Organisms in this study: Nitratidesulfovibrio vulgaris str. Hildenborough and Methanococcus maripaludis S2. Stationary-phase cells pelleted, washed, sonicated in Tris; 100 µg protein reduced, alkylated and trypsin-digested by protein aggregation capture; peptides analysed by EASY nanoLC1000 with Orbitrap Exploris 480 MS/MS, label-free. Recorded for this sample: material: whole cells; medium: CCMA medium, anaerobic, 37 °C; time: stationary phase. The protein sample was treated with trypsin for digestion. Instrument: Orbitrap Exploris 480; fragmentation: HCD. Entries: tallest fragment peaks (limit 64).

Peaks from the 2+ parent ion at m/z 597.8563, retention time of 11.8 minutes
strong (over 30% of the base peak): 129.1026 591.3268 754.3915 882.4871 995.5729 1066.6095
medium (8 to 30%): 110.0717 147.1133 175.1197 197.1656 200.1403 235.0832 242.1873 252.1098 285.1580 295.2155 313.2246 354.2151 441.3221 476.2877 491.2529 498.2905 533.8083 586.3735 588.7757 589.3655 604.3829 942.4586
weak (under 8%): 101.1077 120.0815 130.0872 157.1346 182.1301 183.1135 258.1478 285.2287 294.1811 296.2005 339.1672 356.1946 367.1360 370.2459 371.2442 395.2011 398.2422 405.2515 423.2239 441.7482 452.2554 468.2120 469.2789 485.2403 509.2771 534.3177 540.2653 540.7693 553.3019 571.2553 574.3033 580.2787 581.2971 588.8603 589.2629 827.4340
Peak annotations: 175.1197 [y1] | 395.2011 [y3] | 591.3268 [y5] | 754.3915 [y6] | 882.4871 [y7] | 441.7482 [y7^2] | 995.5729 [y8] | 498.2905 [y8^2] | 1066.6095 [y9] | 533.8083 [y9^2] | 200.1403 [b2] | 313.2246 [b3] | 441.3221 [b4] | 604.3829 [b5] | 574.3033 [y5-NH3] | 182.1301 [b2-H2O] | 183.1135 [b2-NH3] | 295.2155 [b3-H2O] | 296.2005 [b3-NH3] | 586.3735 [b5-H2O] | 294.1811 [b5-NH3^2] | 101.1077 [a1] | 285.2287 [a3] | 242.1873 [internal-IK] | 405.2515 [internal-IKY] | 476.2877 [internal-AIKY]
Rank 1: KAIKYPVGYR
Confidence: 0.99
PTMs: none; Molecular formula: C57H91N15O13; Precursor error: +5.0 ppm; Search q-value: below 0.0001; Precursor neutral mass: 1193.698 Da; Residues whose order the peaks leave open: P6-V7, G8-Y9
Likely also present: NHDFEKFEK/2 at m/z 597.29, with 147.1133 [y1] | 252.1098 [b2] | 367.1360 [b3] | 423.2239 [y3] | 827.4340 [y6] | 942.4586 [y7]